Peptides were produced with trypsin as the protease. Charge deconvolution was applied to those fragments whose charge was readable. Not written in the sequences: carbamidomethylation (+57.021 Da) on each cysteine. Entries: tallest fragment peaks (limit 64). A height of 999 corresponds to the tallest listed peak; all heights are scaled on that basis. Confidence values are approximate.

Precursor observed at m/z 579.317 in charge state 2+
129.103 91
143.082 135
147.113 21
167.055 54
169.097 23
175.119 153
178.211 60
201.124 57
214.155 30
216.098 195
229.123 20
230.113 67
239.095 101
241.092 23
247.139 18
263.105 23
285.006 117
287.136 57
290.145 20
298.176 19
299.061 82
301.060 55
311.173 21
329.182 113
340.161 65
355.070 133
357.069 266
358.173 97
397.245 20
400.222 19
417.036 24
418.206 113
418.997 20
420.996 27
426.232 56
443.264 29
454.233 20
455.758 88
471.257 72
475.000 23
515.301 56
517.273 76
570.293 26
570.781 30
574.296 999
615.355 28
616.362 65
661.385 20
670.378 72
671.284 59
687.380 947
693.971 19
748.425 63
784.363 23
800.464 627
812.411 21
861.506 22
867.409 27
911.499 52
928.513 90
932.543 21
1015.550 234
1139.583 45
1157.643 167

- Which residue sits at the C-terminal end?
  It is arginine (R).

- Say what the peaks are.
  175.119  y1
290.145  y2
418.206  y3
517.273  y4
574.296  y5
687.380  y6
800.464  y7
1015.550  y9
143.082  b2
230.113  b3
358.173  b4
471.257  b5
911.499  y8-NH3
455.758  y8-H2O 2+
340.161  b4-H2O
454.233  b5-NH3
443.264  a5
216.098  SQ internal
287.136  ASQ internal
311.173  SQL-H2O internal
329.182  SQL internal
400.222  ASQL internal

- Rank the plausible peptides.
  AASQLLGVQDR (secure, 99%)

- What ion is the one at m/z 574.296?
  mz=574.296; ion=y5; description=the last 5 residues (GVQDR), charge 1+

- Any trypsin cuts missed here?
  Zero.

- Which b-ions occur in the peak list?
  b2, b3, b4 and b5.